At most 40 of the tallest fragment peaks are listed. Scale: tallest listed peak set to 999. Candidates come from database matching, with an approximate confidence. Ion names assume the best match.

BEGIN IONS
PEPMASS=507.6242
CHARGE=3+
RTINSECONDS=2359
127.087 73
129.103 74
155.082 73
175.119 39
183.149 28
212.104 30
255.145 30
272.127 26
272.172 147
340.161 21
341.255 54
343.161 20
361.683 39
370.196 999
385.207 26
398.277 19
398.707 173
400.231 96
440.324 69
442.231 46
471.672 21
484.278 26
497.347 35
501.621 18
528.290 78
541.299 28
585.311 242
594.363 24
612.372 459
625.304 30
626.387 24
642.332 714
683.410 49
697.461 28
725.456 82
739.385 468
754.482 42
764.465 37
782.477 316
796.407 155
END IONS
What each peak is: y1+ (175.119), y2+ (272.172), y3+ (400.231), y4+ (528.290), y5+ (585.311), y6+ (642.332), y7+ (739.385), y7++ (370.196), y8+ (796.407), y8++ (398.707), b3+ (341.255), b4+ (440.324), b5+ (497.347), b6+ (612.372), b7+ (725.456), b8+ (782.477), y2-NH3+ (255.145), y6-NH3+ (625.304), y7-NH3++ (361.683), b6-H2O+ (594.363), b8-H2O+ (764.465), a7+ (697.461), a8+ (754.482), prec-H2O+++ (501.621), internal GP-CO (127.087), internal GP (155.082), internal GPG (212.104), internal VGD (272.127), internal PGGQ (340.161), internal GDLG (343.161), internal VGDL (385.207)
Peptide: KLVVGDLGPGGQQPR
How sure: 99%
Other contenders: none close
PTMs: none
Chemical formula: C66H113N21O20
Calculated monoisotopic mass: 1519.8471 Da
Taxon: Homo sapiens
Precursor neutral mass: 1519.851 Da
Order not fixed by the main ion series: K1-V3

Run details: Sample origin: Homo sapiens. The peptide ions were fragmented by HCD.